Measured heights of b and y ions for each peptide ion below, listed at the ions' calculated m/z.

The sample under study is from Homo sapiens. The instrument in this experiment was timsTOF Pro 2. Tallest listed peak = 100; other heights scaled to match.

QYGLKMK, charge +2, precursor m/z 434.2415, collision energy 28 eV
576.354, 100.00 <y5>
721.370, 68.31 <b6>
739.417, 56.93 <y6>
590.330, 45.53 <b5>
406.248, 37.40 <y3>
278.153, 26.03 <y2>
519.332, 9.75 <y4>

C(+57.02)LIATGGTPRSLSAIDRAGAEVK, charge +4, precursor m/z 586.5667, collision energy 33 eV
375.224, 100.00 <y3>
943.508, 86.77 <y19++>
574.320, 69.43 <y6>
871.434, 64.45 <b9>
730.421, 57.03 <y7>
958.532, 42.97 <y9>
387.206, 33.06 <b3>
246.181, 32.23 <y2>

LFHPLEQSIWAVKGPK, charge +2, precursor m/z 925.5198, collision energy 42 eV
301.187, 100.00 <y3>
398.219, 82.18 <b3>
985.583, 54.93 <y9>
429.282, 48.10 <y4>
244.166, 40.92 <y2>
865.457, 28.78 <b7>
599.388, 22.73 <y6>
737.398, 22.35 <b6>
1065.573, 20.84 <b9>
1452.821, 17.04 <y13>
785.467, 15.15 <y7>

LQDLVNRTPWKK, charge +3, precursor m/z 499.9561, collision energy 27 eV
628.859, 100.00 <y10++>
571.346, 46.75 <y9++>
692.888, 31.84 <y11++>
242.150, 27.34 <b2>
514.804, 26.44 <y8++>
612.330, 22.12 <b10++>
275.208, 20.68 <y2>
465.269, 18.70 <y7++>
357.177, 16.91 <b3>
558.340, 16.72 <y4>
929.532, 16.72 <y7>
659.388, 14.21 <y5>
461.287, 12.77 <y3>
940.521, 12.05 <b8>
1223.653, 10.07 <b10>
1028.600, 6.29 <y8>
815.489, 4.68 <y6>

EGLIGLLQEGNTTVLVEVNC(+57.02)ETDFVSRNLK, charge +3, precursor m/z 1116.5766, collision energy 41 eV
540.296, 100.00 <y9++>
470.261, 94.82 <b5>
583.345, 91.11 <b6>
1112.568, 83.69 <y19++>
1262.621, 83.69 <y22++>
300.155, 79.25 <b3>
1326.690, 76.32 <b13>
824.488, 73.34 <b8>
413.239, 70.36 <b4>
1383.192, 69.63 <y24++>
1169.589, 68.16 <y20++>
1010.552, 67.43 <b10>
961.986, 64.45 <y16++>
1326.650, 51.12 <y23++>
696.429, 50.39 <b7>
953.530, 48.14 <b9>
1468.245, 42.21 <y26++>
1124.595, 36.30 <b11>
1198.100, 14.82 <y21++>

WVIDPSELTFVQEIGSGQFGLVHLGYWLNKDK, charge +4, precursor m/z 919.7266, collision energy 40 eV
845.459, 100.00 <y14++>
966.504, 77.69 <y7>
1010.026, 68.36 <y18++>
514.266, 66.89 <b4>
981.515, 64.75 <y17++>
940.477, 64.01 <b8>
1318.187, 61.87 <y23++>
1136.610, 56.84 <y9>
803.441, 50.34 <y6>
1066.568, 46.04 <y19++>
1131.089, 43.90 <y20++>
1195.119, 43.90 <y21++>
937.999, 42.46 <y16++>
1273.669, 35.25 <y10>
399.239, 30.22 <b3>
1041.525, 30.22 <b9>
1023.526, 20.86 <y8>
1287.662, 15.11 <b11>

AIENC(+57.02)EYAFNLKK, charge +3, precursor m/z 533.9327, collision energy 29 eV
708.335, 100.00 <y11++>
720.440, 95.07 <y6>
275.208, 51.37 <y2>
360.724, 48.19 <y6++>
883.504, 46.85 <y7>
764.877, 46.39 <y12++>
717.287, 45.48 <b6>
1012.546, 42.80 <y8>
643.814, 36.94 <y10++>
502.335, 36.47 <y4>
727.343, 36.04 <b12++>
586.792, 31.54 <y9++>
1172.577, 27.47 <y9>
1325.583, 27.47 <b11>
649.403, 25.68 <y5>
388.292, 22.97 <y3>